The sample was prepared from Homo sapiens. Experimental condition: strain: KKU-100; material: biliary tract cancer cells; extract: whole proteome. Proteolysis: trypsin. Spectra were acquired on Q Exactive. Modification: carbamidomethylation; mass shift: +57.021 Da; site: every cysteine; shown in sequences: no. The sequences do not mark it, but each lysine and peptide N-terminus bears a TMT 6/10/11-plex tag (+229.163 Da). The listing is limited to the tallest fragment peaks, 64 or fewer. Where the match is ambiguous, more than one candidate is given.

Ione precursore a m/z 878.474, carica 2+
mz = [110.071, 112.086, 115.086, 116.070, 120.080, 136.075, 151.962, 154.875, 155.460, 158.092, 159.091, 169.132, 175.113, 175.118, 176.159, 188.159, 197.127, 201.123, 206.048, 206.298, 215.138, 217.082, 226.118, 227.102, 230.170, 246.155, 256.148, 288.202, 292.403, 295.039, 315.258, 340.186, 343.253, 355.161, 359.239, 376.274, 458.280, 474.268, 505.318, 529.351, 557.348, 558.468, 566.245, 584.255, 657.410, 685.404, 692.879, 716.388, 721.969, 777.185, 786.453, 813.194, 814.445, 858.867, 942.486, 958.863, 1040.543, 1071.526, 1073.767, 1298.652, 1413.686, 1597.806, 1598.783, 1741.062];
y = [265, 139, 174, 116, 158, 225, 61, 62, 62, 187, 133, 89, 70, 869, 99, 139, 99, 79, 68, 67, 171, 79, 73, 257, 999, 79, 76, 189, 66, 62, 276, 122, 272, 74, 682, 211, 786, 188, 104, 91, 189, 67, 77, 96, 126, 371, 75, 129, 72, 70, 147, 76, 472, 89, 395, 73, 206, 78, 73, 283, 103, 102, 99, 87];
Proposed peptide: IDVQEPELEDLAR, 0.99
Modified residues: only the fixed ones | Formula: C73[13C]4H127N18[15N]O27 | Theoretical neutral mass: 1754.9253 Da | Intensity explained: 66% | Cleavages seen: 10 of 12 | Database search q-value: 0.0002 | Residues whose order the peaks leave open: P6-E7, L8-E9
Peak annotations: 175.118 -> y1; 246.155 -> y2; 359.239 -> y3; 474.268 -> y4; 716.388 -> y6; 942.486 -> y8; 1071.526 -> y9; 1298.652 -> y11; 1413.686 -> y12; 343.253 -> b1; 458.280 -> b2; 557.348 -> b3; 685.404 -> b4; 814.445 -> b5; 1040.543 -> b7; 158.092 -> y1-NH3; 315.258 -> a1; 529.351 -> a3; 657.410 -> a4; 786.453 -> a5; 227.102 -> internal-EP; 340.186 -> internal-PEL; 355.161 -> internal-QEP; 584.255 -> internal-PELED; 112.086 -> R-NH3 immonium; 230.170 -> tag ion